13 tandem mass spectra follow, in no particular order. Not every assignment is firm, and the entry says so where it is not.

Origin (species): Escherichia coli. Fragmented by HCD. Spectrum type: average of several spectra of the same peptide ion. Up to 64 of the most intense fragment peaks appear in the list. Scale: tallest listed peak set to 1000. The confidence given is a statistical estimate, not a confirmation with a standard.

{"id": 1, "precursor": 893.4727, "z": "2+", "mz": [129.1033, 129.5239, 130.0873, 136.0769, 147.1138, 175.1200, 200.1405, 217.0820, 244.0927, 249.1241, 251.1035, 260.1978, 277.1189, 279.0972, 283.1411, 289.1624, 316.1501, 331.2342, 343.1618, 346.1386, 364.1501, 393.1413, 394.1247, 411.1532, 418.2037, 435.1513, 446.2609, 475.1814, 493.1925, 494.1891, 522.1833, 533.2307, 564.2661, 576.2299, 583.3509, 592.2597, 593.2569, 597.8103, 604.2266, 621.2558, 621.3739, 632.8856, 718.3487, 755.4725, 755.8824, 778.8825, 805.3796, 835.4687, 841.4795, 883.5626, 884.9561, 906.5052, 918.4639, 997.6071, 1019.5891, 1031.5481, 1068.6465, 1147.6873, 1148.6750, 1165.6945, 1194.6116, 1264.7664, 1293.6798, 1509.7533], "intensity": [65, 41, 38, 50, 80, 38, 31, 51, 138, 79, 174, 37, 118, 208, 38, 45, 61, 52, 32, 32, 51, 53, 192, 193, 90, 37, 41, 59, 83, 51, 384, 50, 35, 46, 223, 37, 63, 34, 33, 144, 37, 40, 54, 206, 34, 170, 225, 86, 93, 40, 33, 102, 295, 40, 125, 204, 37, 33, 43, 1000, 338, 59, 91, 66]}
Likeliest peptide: N[+0.9840]YDQVPANKPIVDAIK, secure
Explained intensity: 53%
Backbone bonds with an ion: 12 of 15
Organism: Escherichia coli
Peak identities: y(1) +K (147.11), y(2) +I (260.20), y(3) +A (331.23), y(4) +D (446.26), y(7) +PIV (755.47), y(8) +K (883.56), y(9) +N (997.61), y(10) +A (1068.65), y(11) +P (1165.69), y(11)(2+) (583.35), y(12) +V (1264.77), y(12)(2+) (632.89), b(2) +N[+0.9840]Y (279.10), b(3) +D (394.12), b(4) +Q (522.18), b(5) +V (621.26), y(1)-18 (129.10), y(1)-17 (130.09), y(11)-18 (1147.69), y(11)-17 (1148.68), b(5)-17 (604.23), a(2) (251.10), a(4) (494.19), a(5) (593.26), precursor-17(2+) (884.96), internal DQ (244.09), internal PAN (283.14), internal DQV (343.16), internal PANKPI (621.37), imm. Y (136.08)

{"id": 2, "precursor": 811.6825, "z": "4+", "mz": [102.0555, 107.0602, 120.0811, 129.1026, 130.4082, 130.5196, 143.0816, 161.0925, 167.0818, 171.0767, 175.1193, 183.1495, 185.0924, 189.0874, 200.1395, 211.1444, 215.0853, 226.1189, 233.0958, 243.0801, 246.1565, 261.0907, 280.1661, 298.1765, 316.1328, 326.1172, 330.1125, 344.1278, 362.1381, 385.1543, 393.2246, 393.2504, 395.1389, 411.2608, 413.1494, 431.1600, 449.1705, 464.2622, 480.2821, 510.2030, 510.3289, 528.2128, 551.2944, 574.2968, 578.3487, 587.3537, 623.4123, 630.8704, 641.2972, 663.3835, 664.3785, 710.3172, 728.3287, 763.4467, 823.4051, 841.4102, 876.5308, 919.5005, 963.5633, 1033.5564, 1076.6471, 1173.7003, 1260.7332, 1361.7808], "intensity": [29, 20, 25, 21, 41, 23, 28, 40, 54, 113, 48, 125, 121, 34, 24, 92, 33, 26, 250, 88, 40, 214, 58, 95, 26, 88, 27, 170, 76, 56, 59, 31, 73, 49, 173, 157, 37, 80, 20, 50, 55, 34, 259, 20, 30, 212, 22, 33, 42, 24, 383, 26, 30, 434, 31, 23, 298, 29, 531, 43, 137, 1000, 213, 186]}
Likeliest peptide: NKPEAQFQLMN[+0.9840]LLSLLPVGTDIFVVGENR, uncertain; alternatively N[+0.9840]KPEAQFQLMNLLSLLPVGTDIFVVGENR, outside chance
Peak identities, assuming the first: y(1) +R (175.12), y(5) (574.30), b(2)-17 (226.12), imm. E (102.06), imm. F (120.08)

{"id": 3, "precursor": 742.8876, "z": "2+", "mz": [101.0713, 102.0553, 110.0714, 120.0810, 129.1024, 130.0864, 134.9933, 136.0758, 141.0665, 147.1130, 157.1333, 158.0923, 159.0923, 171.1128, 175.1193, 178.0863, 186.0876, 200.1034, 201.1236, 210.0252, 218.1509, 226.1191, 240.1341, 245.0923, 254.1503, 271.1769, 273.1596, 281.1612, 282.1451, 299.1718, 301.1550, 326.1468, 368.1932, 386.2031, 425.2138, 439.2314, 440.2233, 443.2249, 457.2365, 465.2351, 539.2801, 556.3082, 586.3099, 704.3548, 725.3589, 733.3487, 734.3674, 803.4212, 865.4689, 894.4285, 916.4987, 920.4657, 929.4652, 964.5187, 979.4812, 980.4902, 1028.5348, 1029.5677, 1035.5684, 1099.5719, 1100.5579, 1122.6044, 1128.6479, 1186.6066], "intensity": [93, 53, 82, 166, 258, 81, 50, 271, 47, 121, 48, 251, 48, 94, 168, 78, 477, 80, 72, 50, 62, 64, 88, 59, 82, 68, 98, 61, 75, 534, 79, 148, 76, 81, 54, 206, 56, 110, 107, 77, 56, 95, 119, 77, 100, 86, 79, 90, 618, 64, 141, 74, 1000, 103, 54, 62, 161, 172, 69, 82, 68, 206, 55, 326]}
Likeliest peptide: NAISAVPVM[+15.9949]PWRQ, secure
Explained intensity: 61%
Backbone bonds with an ion: 7 of 12
Organism: Escherichia coli
Peak identities: y(4) (586.31), y(5) +M[+15.9949] (733.35), y(7) +PV (929.47), y(7)(2+) (465.24), y(8) +V (1028.53), y(9) +A (1099.57), y(10) +S (1186.61), b(2) +NA (186.09), b(3) +I (299.17), b(4) +S (386.20), b(5) +A (457.24), b(6) +V (556.31), y(7)-64 (865.47), y(9)-64 (1035.57), y(10)-64 (1122.60), b(3)-18 (281.16), b(3)-17 (282.15), b(4)-18 (368.19), b(5)-18 (439.23), b(6)-17 (539.28), a(2) (158.09), a(3) (271.18), precursor-17(2+) (734.37), internal AV (171.11), internal IS (201.12), internal M[+15.9949]P (245.09), imm. Q (101.07), imm. W (159.09), y(9)+i (1100.56)

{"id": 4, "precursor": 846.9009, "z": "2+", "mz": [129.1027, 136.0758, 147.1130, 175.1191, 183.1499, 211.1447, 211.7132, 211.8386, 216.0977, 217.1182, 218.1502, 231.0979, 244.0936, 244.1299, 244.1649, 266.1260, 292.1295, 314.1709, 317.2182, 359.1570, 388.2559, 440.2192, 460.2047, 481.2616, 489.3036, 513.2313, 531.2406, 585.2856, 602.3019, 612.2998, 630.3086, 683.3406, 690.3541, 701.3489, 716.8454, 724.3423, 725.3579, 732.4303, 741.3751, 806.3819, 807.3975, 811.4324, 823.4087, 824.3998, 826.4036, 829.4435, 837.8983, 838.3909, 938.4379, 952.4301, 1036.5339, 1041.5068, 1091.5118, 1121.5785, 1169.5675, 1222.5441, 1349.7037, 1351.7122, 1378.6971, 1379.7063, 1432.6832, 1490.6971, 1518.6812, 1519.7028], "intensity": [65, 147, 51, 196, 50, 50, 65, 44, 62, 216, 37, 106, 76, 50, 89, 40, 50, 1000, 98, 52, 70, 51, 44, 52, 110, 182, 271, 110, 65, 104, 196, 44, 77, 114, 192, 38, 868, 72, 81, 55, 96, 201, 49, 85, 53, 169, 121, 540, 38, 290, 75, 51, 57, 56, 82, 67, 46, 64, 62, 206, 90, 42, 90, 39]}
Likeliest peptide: NEPLMRPMNSNYAR, probable
Explained intensity: 31%
Backbone bonds with an ion: 4 of 13
Peak identities: y(1) +R (175.12), y(6) (724.34), y(8) +PM (952.43), y(12)(2+) (725.36), b(2) +NE (244.09), b(6) (741.38), b(13) (1518.68), y(9)-17 (1091.51), y(10)-17 (1222.54), y(12)-17 (1432.68), y(12)-17(2+) (716.85), a(2) (216.10), a(13) (1490.70), precursor-18(2+) (837.90), imm. Y (136.08), b(13)+i (1519.70)

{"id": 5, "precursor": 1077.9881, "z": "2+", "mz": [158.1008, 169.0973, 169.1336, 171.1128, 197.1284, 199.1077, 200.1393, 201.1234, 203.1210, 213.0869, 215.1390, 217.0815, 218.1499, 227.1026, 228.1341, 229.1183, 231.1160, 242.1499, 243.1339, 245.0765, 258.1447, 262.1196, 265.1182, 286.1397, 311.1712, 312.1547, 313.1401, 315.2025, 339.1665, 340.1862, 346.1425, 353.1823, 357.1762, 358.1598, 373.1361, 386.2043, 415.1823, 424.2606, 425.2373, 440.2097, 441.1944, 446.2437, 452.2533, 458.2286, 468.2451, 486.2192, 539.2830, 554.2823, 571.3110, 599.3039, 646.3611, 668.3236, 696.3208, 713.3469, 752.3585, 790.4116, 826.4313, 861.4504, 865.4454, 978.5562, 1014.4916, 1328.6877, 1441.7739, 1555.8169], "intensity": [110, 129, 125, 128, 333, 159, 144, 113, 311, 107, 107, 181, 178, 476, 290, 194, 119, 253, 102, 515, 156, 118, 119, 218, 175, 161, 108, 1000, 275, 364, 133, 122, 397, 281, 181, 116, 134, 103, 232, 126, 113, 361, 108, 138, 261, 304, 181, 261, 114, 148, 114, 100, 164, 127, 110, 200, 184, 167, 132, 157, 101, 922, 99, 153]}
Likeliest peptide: MVDTFNDEVFNYYLEQK, uncertain
Peak identities: b(2) +MV (231.12), b(3) +D (346.14), y(2)-17 (258.14), y(3)-18 (386.20), a(2) (203.12)

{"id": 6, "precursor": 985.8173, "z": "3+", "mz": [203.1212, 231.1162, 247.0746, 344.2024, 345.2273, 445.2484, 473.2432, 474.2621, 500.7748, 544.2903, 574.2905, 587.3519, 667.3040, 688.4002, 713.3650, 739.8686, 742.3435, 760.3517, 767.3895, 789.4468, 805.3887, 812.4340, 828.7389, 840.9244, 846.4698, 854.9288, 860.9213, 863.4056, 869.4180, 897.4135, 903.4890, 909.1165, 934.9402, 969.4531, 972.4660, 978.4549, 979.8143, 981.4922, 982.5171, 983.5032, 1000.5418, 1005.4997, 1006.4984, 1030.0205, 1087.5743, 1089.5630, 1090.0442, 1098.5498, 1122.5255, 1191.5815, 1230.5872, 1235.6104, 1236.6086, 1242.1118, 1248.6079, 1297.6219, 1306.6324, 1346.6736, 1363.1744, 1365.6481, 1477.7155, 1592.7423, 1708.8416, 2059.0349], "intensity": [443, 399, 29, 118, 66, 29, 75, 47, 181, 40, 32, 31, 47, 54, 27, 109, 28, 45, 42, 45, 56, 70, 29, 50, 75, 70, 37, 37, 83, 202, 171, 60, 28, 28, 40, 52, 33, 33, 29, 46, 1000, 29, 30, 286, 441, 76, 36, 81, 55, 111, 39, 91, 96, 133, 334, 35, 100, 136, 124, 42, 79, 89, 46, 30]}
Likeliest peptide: MVLETGEHPGALKDMVC[+57.0215]SPGGTTIEAVR, secure
Explained intensity: 85%
Backbone bonds with an ion: 21 of 27
Organism: Escherichia coli
Peak identities: y(3) +AVR (345.23), y(5) +IE (587.35), y(6) +T (688.40), y(7) +T (789.45), y(8) +G (846.47), y(9) +G (903.49), y(10) +P (1000.54), y(10)(2+) (500.77), y(11) +S (1087.57), y(11)(2+) (544.29), y(13) +VC[+57.0215] (1346.67), y(14) +M (1477.72), y(15) +D (1592.74), y(16)(2+) +K (860.92), y(19)(2+) +GAL (981.49), y(20) +P (2059.03), y(20)(2+) (1030.02), y(21)(2+) +H (1098.55), y(23)(2+) +GE (1191.58), y(24)(2+) +T (1242.11), y(25)(2+) +E (1306.63), y(26)(2+) +L (1363.17), y(26)(3+) (909.12), b(2) +MV (231.12), b(3) +L (344.20), b(4) +E (473.24), b(5) +T (574.29), b(7) +GE (760.35), b(8) +H (897.41), b(11) +PGA (1122.53), b(12) +L (1235.61), b(14)(2+) +KD (739.87), b(15)(2+) +M (805.39), b(16) +V (1708.84), b(16)(2+) (854.93), b(17)(2+) +C[+57.0215] (934.94), b(18)(2+) +S (978.45), y(12)-17 (1230.59), y(21)-17(2+) (1090.04), b(7)-18 (742.34), b(18)-18(2+) (969.45), a(2) (203.12), a(4) (445.25), a(8) (869.42), precursor-18(3+) (979.81), internal DM (247.07), b(12)+i (1236.61)

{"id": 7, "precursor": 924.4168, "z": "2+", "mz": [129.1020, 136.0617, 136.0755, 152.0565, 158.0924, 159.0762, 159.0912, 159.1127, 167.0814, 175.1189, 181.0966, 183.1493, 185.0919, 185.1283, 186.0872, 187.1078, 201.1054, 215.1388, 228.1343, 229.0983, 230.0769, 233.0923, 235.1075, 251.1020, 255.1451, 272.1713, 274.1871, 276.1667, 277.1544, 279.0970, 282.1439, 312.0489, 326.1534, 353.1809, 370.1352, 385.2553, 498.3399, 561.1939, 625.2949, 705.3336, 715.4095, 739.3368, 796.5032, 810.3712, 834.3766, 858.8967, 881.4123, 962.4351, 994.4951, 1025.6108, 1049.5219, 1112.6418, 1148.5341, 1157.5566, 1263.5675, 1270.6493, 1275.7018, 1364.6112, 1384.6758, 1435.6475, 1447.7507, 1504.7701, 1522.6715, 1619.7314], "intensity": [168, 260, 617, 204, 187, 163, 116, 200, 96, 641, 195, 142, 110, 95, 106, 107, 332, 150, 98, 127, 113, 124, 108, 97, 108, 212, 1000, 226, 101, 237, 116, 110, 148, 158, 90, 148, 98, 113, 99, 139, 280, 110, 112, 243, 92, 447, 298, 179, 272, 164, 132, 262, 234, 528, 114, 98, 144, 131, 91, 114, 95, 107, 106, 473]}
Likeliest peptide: MPPSATDSVQEAMNDVR, secure
Explained intensity: 40%
Backbone bonds with an ion: 12 of 16
Peak identities: y(1) +R (175.12), y(2) +V (274.19), y(6) (705.33), y(7) +E (834.38), y(8) +Q (962.44), y(10) +SV (1148.53), y(11) +D (1263.57), y(12) +T (1364.61), y(13) +A (1435.65), y(14) +S (1522.67), y(15) +P (1619.73), y(15)(2+) (810.37), y(16)(2+) +P (858.90), b(2) +MP (229.10), b(3) +P (326.15), y(1)-17 (158.09), a(2) (201.11), internal PPS (282.14), internal PPSA (353.18)

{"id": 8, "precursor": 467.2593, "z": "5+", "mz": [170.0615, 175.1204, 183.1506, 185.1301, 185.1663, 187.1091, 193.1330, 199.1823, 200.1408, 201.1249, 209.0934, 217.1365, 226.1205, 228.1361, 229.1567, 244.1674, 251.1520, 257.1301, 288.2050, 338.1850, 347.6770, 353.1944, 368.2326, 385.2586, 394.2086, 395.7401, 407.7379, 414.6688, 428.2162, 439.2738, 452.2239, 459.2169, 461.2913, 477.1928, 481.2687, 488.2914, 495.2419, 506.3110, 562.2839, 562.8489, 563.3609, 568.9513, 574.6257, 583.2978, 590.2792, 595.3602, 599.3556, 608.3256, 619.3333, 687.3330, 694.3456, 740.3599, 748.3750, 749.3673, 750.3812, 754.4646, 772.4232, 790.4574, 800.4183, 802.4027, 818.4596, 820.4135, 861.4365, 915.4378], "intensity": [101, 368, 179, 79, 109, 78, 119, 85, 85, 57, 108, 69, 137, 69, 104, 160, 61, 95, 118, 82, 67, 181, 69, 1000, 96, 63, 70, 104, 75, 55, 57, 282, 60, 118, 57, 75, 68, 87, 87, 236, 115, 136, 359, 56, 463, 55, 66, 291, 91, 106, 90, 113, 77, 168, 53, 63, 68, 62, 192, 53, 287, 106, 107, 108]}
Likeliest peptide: NKWQHINTWLERDIIPLR, probable
Explained intensity: 32%
Backbone bonds with an ion: 6 of 17
Organism: Escherichia coli
Peak identities: y(1) +R (175.12), y(2) +L (288.21), y(3) +P (385.26), y(3)(2+) (193.13), y(9)(2+) (562.85), b(5) (694.35), b(5)(2+) (347.68), b(13)(2+) (861.44), b(13)(3+) (574.63), y(3)-17 (368.23), b(2)-17 (226.12)

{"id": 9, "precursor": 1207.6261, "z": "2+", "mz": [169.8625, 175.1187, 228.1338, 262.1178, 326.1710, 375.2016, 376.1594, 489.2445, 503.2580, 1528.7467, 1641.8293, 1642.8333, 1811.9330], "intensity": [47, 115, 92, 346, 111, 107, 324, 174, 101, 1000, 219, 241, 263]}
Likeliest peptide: NFDLLGLLPEVVETIEEQAER, probable
Explained intensity: 80%
Backbone bonds with an ion: 7 of 20
Peak identities: y(1) +R (175.12), y(3) +AE (375.20), y(4) +Q (503.26), y(13) (1528.75), y(14) +L (1641.83), y(16) +GL (1811.93), b(2) +NF (262.12), internal PEV (326.17), y(14)+i (1642.83)

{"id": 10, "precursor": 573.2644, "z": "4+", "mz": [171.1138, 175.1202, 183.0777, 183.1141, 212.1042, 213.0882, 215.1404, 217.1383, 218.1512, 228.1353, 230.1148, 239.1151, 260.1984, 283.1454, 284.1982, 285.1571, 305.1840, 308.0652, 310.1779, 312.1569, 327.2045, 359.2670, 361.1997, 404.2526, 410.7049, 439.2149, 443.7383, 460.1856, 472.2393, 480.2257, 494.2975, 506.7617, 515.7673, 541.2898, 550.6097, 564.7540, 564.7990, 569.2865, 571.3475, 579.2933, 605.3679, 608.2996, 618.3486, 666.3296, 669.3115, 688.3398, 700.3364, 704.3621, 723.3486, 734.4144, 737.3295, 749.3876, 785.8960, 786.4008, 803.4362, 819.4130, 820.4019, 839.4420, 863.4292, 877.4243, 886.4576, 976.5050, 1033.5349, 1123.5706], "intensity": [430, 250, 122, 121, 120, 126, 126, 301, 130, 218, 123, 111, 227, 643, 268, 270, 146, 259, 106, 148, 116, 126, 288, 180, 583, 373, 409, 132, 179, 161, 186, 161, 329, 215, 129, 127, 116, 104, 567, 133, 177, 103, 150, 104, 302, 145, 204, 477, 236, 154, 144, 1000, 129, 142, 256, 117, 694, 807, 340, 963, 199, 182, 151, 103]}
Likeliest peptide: MS[+79.9663]QLTHINAAGEAHMVDVSAK, uncertain; alternatively MSQLT[+79.9663]HINAAGEAHMVDVSAK, outside chance
Organism: Escherichia coli
Peak identities, assuming the first: y(2) +AK (218.15), y(3) +S (305.18), y(4) +V (404.25), y(6) +VD (618.35), y(7) +M (749.39), y(8) +H (886.46), y(14)(2+) (700.34), y(16)(3+) +HI (550.61)

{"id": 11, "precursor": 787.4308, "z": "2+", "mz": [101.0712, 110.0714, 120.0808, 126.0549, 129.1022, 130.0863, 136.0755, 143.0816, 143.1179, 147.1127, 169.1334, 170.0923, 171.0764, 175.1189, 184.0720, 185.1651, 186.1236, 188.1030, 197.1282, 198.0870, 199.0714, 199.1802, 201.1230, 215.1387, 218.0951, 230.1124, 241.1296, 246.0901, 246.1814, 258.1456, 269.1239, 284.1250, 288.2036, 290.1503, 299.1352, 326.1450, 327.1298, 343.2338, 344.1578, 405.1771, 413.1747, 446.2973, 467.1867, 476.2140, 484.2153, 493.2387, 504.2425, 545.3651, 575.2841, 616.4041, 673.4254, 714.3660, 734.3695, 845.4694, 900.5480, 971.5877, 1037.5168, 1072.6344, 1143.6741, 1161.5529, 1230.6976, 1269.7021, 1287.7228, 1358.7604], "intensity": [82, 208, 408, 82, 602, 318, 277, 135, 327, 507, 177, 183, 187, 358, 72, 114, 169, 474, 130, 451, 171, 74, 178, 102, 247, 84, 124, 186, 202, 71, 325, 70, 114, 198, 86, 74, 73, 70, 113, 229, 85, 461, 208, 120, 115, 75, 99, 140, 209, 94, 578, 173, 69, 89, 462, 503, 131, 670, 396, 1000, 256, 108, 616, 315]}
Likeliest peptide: NTAGSATANLGAVSLVK, secure
Explained intensity: 56%
Backbone bonds with an ion: 13 of 16
Organism: Escherichia coli
Peak identities: y(1) +K (147.11), y(2) +V (246.18), y(4) +SL (446.30), y(5) +V (545.37), y(6) +A (616.40), y(7) +G (673.43), y(9) +NL (900.55), y(10) +A (971.59), y(11) +T (1072.63), y(12) +A (1143.67), y(13) +S (1230.70), y(14) +G (1287.72), y(15) +A (1358.76), b(4) (344.16), y(1)-18 (129.10), y(1)-17 (130.09), y(14)-18 (1269.70), b(2)-18 (198.09), b(2)-17 (199.07), b(3)-18 (269.12), b(4)-18 (326.15), b(4)-17 (327.13), b(5)-18 (413.17), b(6)-18 (484.22), a(2) (188.10), internal SL (201.12), internal TAG (230.11), internal AVS (258.15)

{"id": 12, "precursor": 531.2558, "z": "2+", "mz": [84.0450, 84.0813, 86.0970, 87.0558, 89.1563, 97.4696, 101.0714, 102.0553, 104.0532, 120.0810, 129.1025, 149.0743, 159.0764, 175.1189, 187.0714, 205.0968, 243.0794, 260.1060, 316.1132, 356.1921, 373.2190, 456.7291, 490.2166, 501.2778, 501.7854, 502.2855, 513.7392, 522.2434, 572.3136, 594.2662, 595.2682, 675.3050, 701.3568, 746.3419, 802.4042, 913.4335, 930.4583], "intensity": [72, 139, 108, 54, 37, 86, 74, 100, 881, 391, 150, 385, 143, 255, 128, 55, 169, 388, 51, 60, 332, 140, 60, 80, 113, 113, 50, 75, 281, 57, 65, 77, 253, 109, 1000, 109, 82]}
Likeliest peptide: MQTEAQPTR, secure
Explained intensity: 64%
Backbone bonds with an ion: 7 of 8
Organism: Escherichia coli
Peak identities: y(1) +R (175.12), y(3) +PT (373.22), y(4) +Q (501.28), y(5) +A (572.31), y(6) +E (701.36), y(7) +T (802.40), y(8) +Q (930.46), b(2) +MQ (260.11), y(3)-17 (356.19), y(8)-17 (913.43), y(8)-18(2+) (456.73), b(2)-17 (243.08), imm. E-18 (84.05), imm. Q (101.07), imm. E (102.06), imm. M (104.05)

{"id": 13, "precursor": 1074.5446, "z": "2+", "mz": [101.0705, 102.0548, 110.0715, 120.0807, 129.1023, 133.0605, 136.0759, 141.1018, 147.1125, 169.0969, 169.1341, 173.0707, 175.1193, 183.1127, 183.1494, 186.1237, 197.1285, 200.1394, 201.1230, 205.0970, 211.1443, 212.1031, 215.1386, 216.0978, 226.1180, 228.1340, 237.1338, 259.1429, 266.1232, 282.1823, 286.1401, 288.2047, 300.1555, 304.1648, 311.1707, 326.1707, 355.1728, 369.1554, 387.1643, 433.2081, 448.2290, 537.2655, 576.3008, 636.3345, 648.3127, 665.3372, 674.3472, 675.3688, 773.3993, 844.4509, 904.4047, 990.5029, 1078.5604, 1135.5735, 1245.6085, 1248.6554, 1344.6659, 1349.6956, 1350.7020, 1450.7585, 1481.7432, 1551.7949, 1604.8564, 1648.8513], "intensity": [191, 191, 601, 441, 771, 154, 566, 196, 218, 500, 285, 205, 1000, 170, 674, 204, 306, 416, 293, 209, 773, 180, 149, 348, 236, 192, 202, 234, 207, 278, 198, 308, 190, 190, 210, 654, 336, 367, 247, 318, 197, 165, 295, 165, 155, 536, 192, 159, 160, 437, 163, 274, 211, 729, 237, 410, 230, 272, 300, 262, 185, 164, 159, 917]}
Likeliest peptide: N[+0.9840]IPVELHVLLN[+0.9840]DDAETPTR, probable
Explained intensity: 22%
Backbone bonds with an ion: 8 of 18
Organism: Escherichia coli
Peak identities: y(1) +R (175.12), y(6) (674.35), y(8) +DD (904.40), y(11) +LLN[+0.9840] (1245.61), y(12) +V (1344.67), y(13) +H (1481.74), b(3) +N[+0.9840]IP (326.17), b(14)(2+) (773.40), y(2)-17 (259.14), b(5)-17 (537.27), a(2) (201.12), internal TPT (300.16), imm. E (102.05), imm. H (110.07)